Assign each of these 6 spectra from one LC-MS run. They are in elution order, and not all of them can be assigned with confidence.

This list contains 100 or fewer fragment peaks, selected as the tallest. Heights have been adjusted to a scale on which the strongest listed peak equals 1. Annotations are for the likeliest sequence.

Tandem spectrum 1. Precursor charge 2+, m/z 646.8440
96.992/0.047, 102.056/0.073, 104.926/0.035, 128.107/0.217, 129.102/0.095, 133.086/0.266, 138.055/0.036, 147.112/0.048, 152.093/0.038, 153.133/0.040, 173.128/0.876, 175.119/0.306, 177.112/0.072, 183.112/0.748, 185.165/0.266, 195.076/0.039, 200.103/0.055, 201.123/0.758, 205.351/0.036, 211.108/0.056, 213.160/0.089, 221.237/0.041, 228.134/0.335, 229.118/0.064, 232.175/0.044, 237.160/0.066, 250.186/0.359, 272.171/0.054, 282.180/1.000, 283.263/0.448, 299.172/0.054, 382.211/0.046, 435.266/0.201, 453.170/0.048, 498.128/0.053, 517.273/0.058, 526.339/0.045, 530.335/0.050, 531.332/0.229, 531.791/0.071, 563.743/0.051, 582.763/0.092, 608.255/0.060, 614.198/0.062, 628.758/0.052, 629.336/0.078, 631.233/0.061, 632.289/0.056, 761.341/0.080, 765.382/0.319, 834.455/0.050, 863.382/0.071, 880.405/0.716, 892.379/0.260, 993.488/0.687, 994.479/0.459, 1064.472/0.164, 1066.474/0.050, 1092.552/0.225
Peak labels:
- 153.133: y1 +K[Label:13C(6)]
- 250.186: y2 +P
- 435.266: y4 +NA
- 765.382: y7 +TND
- 880.405: y8 +D
- 993.488: y9 +L
- 1092.552: y10 +V
- 201.123: b2 +VT
- 232.175: y2-H2O
- 863.382: y8-NH3
- 183.112: b2-H2O
- 282.180: b3-H2O
- 173.128: a2
- 185.165: internal VL-CO
- 213.160: internal VL
- 229.118: internal LD
Putative IDs:
- VTVLDTNDNAPK[Label:13C(6)] (prob. 0.99)
Formula: C48[13C]6H91N15O21
Precursor error: +1.5 ppm
Bonds covered: 7 of 11

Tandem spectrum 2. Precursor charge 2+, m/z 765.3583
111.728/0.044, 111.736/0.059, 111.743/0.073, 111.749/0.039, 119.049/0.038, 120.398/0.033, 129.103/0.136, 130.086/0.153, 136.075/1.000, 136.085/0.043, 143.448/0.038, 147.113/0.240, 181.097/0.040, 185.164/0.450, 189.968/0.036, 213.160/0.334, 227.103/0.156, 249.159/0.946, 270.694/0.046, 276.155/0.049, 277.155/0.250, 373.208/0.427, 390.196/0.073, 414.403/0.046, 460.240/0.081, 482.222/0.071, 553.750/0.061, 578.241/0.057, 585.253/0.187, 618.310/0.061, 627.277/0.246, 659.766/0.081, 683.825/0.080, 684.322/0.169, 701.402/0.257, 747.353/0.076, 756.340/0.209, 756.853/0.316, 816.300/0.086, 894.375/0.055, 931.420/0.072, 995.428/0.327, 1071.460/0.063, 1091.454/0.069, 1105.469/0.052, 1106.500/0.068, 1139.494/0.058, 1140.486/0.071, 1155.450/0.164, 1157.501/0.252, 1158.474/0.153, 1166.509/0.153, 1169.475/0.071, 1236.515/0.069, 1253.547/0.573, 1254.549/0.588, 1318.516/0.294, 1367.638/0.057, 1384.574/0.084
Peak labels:
- 147.113: y1 +K
- 276.155: y2 +E
- 373.208: y3 +P
- 460.240: y4 +S
- 1166.509: y11
- 1253.547: y12 +S
- 627.277: y12++
- 683.825: y13++ +L
- 277.155: b2 +YL
- 1157.501: b11
- 1254.549: b12 +P
- 129.103: y1-H2O
- 130.086: y1-NH3
- 1236.515: y12-NH3
- 1139.494: b11-H2O
- 1140.486: b11-NH3
- 249.159: a2
- 756.340: parent-H2O++
- 756.853: parent-NH3++
- 227.103: internal PE
- 136.075: Imm-Y
Putative IDs:
- YLSGEENGVVSPEK with a sodium ion in place of a proton (+21.982 Da); the site is not settled (prob. 0.90)

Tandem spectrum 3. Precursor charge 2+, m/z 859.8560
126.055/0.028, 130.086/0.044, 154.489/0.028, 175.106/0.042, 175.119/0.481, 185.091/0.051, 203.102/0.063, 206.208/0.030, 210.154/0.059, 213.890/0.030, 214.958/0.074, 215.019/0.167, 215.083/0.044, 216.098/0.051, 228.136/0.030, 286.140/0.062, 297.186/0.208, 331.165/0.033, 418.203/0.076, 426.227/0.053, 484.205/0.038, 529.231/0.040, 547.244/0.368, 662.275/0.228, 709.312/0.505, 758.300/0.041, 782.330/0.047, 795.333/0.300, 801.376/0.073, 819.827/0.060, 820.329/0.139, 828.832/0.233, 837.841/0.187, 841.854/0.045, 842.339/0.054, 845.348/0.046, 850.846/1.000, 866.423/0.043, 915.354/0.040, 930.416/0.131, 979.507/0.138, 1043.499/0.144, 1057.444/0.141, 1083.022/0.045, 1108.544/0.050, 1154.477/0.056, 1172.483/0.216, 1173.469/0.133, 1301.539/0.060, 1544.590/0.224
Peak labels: -
Putative IDs: unknown

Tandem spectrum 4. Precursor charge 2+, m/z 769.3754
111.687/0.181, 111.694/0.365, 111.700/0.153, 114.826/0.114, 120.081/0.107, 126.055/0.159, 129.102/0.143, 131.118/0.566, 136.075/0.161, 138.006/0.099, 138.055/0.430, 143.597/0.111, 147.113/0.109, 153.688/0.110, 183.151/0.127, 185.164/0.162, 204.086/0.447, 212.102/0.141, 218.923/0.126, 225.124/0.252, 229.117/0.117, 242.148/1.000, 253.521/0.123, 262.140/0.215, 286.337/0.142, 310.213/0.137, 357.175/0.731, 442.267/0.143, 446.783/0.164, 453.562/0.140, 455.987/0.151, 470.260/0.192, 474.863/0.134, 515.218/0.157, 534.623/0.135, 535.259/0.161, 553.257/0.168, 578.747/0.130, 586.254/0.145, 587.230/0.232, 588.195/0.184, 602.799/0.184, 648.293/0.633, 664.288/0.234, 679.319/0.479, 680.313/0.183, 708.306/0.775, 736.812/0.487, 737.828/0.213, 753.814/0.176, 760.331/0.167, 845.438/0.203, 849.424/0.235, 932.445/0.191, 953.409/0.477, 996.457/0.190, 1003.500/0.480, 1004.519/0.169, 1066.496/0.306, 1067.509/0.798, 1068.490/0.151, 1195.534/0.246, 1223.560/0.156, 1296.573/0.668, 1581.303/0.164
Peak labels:
- 147.113: y1 +K
- 262.140: y2 +D
- 553.257: y4 +YQ
- 953.409: y7 +E[Methyl]QE
- 1066.496: y8 +L
- 1195.534: y9 +E
- 1296.573: y10 +T
- 242.148: b2 +LQ
- 129.102: y1-H2O
- 535.259: y4-H2O
- 664.288: y5-H2O
- 225.124: b2-NH3
- 136.075: Imm-Y
Putative IDs:
- LQTELE[Methyl]QEYQDK (prob. 0.70)
- LQTELEQE[Methyl]YQDK (prob. 0.15)
The peaks do not settle the modification site.

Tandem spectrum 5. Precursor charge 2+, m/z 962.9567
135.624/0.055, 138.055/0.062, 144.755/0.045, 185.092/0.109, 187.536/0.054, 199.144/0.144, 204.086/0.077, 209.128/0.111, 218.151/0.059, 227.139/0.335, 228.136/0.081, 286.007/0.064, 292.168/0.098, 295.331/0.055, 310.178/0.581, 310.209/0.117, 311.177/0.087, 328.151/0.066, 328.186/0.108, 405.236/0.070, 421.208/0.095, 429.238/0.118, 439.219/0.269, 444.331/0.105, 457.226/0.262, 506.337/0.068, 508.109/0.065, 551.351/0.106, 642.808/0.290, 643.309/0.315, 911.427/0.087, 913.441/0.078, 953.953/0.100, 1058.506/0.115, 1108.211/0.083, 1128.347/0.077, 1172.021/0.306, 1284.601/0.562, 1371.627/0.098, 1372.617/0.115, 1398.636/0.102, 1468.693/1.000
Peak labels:
- 218.151: y2 +AK
- 1058.506: y9
- 1284.601: y11 +PE
- 642.808: y11++
- 1371.627: y12 +S
- 1468.693: y13 +P
- 227.139: b2 +[Delta:H(2)C(2)]-LS
- 328.186: b3 +T
- 457.226: b4 +E
- 209.128: b2-H2O
- 310.178: b3-H2O
- 439.219: b4-H2O
- 199.144: a2
- 953.953: parent-H2O++
- 185.092: internal PS
- 328.151: internal TEP
- 643.309: y11++ 13C
Putative IDs:
- [Delta:H(2)C(2)]-LSTEPSPEFSNYSEIAK (prob. 0.40)

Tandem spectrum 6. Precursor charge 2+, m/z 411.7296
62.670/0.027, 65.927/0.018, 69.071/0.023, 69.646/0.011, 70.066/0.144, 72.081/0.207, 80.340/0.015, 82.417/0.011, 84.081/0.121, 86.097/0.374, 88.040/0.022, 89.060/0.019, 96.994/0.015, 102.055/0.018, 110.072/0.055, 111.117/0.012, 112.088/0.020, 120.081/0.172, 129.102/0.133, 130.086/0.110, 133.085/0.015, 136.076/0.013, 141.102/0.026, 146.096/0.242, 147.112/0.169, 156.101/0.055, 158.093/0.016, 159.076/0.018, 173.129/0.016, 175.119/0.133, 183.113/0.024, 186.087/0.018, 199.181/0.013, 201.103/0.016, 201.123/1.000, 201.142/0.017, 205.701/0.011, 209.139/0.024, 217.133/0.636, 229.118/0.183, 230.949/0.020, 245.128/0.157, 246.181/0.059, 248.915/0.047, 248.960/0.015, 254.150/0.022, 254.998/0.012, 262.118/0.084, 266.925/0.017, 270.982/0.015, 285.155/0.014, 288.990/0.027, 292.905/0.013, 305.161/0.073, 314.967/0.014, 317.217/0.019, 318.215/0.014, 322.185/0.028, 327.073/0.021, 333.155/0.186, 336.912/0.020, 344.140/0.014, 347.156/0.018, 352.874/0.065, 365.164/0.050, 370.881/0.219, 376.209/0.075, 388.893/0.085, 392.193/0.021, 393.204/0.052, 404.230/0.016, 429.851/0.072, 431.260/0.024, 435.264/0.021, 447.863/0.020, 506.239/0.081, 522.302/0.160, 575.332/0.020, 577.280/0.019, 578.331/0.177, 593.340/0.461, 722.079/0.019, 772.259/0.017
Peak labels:
- 147.112: y1 +K
- 246.181: y2 +V
- 317.217: y3 +A
- 431.260: y4 +N
- 578.331: y5 +F
- 245.128: b2 +[Delta:H(2)C(2)]-AF
- 392.193: b3 +F
- 506.239: b4 +N
- 577.280: b5 +A
- 129.102: y1-H2O
- 130.086: y1-NH3
- 70.066: a1
- 217.133: a2
- 285.155: internal NAV
- 333.155: internal FNA
- 72.081: Imm-V
- 84.081: Imm-K-NH3
- 120.081: Imm-F
Putative IDs:
- [Delta:H(2)C(2)]-AFFNAVK (prob. 0.85)
Precursor error: +1.3 ppm
Bonds covered: 5 of 6

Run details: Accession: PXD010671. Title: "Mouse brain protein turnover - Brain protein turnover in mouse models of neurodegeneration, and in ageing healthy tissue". Sample species: Mus musculus. The study combines metabolic labelling of live mice with heavy lysine (K6) and proteomic profiling to measure protein turnover and abundance in brain and spinal cord. Mouse models of neurodegeneration (TgCRND8, App NL-F knockin, SOD1-G93A) at presymptomatic and symptomatic ages are compared with age-matched wild-type mice, and ageing wild-type mice are also compared. Sample conditions: medium: heavy lysine (13C6-lysine) diet. Cleaved with trypsin. The peptide ions were fragmented by HCD; the mass spectrometer was Q Exactive.